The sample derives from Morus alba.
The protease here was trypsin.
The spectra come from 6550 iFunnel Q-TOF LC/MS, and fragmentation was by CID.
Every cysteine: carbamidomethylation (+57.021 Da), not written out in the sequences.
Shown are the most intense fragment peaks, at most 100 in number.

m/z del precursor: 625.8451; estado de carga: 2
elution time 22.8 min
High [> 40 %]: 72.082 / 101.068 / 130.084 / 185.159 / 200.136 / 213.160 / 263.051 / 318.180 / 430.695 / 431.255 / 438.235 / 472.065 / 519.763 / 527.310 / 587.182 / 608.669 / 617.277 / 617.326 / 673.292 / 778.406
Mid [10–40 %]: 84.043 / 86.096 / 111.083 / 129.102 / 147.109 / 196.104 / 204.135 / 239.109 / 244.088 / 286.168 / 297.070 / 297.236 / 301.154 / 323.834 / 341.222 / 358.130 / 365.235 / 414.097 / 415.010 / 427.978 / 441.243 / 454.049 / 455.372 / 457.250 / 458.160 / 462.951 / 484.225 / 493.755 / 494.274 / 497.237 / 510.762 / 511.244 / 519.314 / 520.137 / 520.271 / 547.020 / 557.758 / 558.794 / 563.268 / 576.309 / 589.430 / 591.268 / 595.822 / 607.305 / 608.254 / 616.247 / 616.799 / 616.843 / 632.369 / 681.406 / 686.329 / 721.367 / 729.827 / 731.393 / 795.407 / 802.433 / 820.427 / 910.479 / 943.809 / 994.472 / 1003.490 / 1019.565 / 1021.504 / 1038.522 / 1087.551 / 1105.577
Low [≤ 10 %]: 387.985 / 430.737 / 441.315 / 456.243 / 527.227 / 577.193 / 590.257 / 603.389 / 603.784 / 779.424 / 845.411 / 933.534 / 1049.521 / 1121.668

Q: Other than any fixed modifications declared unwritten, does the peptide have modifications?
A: No, nothing to report.

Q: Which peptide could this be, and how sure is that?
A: VIQDNHIINGK (almost certain)

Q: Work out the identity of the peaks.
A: 72.082 imm. V, 86.096 imm. L/I, 129.102 y1-18, 130.084 y1-17, 204.135 y2, 213.160 b2, 301.154 y3-17, 318.180 y3, 341.222 b3, 431.255 y4, 438.235 b4-18, 456.243 b4, 510.762 y9-18^2+, 519.763 y9^2+, 527.310 y5-17, 576.309 y10^2+, 616.843 precursor-18^2+, 617.326 precursor-17^2+, 681.406 y6, 778.406 y7-17, 802.433 b7-18, 820.427 b7, 910.479 y8, 1021.504 y9-17, 1038.522 y9, 1087.551 b10-17